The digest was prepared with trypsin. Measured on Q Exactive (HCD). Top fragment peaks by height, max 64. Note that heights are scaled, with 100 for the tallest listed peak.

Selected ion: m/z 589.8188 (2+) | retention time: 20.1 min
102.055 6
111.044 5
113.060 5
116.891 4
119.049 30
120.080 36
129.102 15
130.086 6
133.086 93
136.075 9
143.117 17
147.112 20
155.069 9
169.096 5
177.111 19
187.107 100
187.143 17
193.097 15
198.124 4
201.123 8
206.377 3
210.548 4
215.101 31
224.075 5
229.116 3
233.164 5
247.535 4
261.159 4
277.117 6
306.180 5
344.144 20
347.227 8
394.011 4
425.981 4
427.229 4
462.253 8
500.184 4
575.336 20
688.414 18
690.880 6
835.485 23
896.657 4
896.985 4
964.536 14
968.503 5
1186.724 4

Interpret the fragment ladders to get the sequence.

The precursor at m/z 589.8188, charge 2+, has a neutral mass of 1177.623 Da.

We read the y series from the C-terminus, starting from water plus a proton (19.018):
y1 147.112: +128.094 = K
y3 347.227: +200.115 = a mass that would fit L/I + S, or T + V
y4 462.253: +115.026 = D
y5 575.336: +113.083 = L/I
y6 688.414: +113.078 = L/I
y7 835.485: +147.071 = F
y8 964.536: +129.051 = E
Last y -> MH+ (whole peptide): 214.09 = a mass that would fit D + V

Take a proton (1.007) as the start and read the b series from the N-terminus:
b2 215.101: +214.094 = a mass that would fit D + V
b3 344.144: +129.043 = E

Result: {214.094}EFLLD{200.115}K, incomplete where a mass is shown. L is written for L/I.

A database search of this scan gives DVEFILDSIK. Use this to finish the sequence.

The gap of 214.094 is DV, calculated 214.095.
The gap of 200.115 is SI, calculated 200.116.
Whole peptide: calculated 1177.623 Da, measured 1177.623.

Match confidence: 0.99
Identified fragments: [(102.06, "Imm-E"), (120.08, "Imm-F"), (129.10, "y1-H2O"), (130.09, "y1-NH3"), (147.11, "y1"), (187.11, "a2"), (201.12, "int(SI)"), (215.10, "b2"), (229.12, "int(VE)"), (233.16, "int(FI-CO)"), (261.16, "int(FI)"), (277.12, "int(EF)"), (344.14, "b3"), (347.23, "y3"), (462.25, "y4"), (575.34, "y5"), (688.41, "y6"), (835.49, "y7"), (964.54, "y8")]